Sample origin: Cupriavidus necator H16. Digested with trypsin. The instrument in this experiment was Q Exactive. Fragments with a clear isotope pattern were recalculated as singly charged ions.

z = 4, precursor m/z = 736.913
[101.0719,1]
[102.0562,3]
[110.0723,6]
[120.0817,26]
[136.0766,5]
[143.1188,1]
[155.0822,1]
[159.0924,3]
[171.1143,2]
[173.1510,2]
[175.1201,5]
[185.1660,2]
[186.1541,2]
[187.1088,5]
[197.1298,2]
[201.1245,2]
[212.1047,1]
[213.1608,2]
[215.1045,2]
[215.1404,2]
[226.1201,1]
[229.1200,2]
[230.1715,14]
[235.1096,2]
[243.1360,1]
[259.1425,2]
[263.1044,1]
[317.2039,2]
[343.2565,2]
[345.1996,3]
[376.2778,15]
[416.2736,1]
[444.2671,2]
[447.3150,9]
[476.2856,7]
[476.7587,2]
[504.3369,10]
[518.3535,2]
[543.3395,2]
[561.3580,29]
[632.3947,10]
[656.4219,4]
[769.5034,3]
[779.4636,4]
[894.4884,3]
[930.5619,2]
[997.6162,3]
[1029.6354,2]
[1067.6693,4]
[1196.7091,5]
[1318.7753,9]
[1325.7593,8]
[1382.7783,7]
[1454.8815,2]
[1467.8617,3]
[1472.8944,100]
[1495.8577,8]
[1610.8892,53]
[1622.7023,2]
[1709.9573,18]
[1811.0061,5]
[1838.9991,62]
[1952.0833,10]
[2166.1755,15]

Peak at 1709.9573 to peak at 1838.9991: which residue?
The spacing of 129.0418 matches glutamate (E), whose residue mass is 129.0426.

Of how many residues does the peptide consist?
21 amino acid residues.

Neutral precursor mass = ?
With 1.00728 as the proton mass, (m/z − 1.00728) × 4 = 2943.623 Da.

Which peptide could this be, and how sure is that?
(+229.16)-LGYFK(+229.16)EEGLDVEIVDFAGGAK(+229.16)
Chance of being right: 0.99

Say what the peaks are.
102.0562 (E immonium), 120.0817 (F immonium), 136.0766 (Y immonium), 143.1188 (int(GL-CO)), 171.1143 (int(GL)), 185.1660 (int(IV-CO)), 187.1088 (int(DV-CO)), 201.1245 (int(LD-CO)), 213.1608 (int(IV)), 215.1045 (int(DV)), 215.1404 (int(EI-CO)), 229.1200 (int(LD)), 230.1715 (tag ion), 235.1096 (int(DF-CO)), 243.1360 (int(EI)), 263.1044 (int(DF)), 343.2565 (b1), 376.2778 (y1), 447.3150 (y2), 504.3369 (y3), 561.3580 (y4), 632.3947 (y5), 779.4636 (y6), 894.4884 (y7), 1067.6693 (b5), 1196.7091 (b6), 1325.7593 (b7), 1382.7783 (b8), 1467.8617 (a9), 1495.8577 (b9), 1610.8892 (b10), 1709.9573 (b11), 1811.0061 (a12), 1838.9991 (b12), 1952.0833 (b13), 2166.1755 (b15)